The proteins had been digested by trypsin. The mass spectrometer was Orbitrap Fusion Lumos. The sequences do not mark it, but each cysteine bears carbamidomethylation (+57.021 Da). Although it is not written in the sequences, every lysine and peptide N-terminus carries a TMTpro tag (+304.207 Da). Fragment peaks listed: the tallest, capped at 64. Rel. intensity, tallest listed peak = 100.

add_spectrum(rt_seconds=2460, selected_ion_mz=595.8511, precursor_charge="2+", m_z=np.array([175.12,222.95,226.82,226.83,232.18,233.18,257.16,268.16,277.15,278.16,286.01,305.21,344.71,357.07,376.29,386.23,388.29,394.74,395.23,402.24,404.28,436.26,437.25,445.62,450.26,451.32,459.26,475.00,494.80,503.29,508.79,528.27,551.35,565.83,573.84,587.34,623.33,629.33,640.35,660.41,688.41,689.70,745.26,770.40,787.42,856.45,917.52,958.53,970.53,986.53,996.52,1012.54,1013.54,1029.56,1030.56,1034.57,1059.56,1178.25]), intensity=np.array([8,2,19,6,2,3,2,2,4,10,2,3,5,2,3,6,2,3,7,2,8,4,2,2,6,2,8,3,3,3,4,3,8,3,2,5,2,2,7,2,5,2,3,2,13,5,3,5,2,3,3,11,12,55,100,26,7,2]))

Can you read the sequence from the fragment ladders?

Neutral mass 1189.688 Da (precursor m/z 595.8511, 2+).

We read the y series from the C-terminus, starting from water plus a proton (19.018):
y1 175.12: +156.10 = R
y3 402.24: +227.12 = a gap that could be A + R, or L/I + N, or Q + V
y4 503.29: +101.05 = T
y5 640.35: +137.06 = H
y6 787.42: +147.07 = F
Between the last y ion and the whole peptide (MH+): 403.27 = V with the terminal +304.21

b ions read from the N-terminal end; the starting point is a proton (1.007):
b1 404.28: +403.27 = V with the terminal +304.21
b2 551.35: +147.07 = F
b3 688.41: +137.06 = H
b5 917.52: +229.11 = a gap that could be Q + T
Last b ion to whole peptide (MH+, less water): 255.16 = a gap that could be R + V

The complement of y 402.24 lies 128.06 from b 917.52: Q
The complement of y 175.12 lies 99.06 from b 917.52: V

Matched to VFHTQVR, 1189.689 Da calc.

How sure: 99%
Peak annotations:
175.12,y1
402.24,y3
503.29,y4
640.35,y5
787.42,y6
404.28,b1
551.35,b2
688.41,b3
395.23,b4++
917.52,b5
459.26,b5++
508.79,b6++
257.16,y2-NH3
623.33,y5-NH3
770.40,y6-NH3
386.23,b4-H2O++
450.26,b5-H2O++
376.29,a1
660.41,a3
587.34,parent-NH3++
305.21,intact tag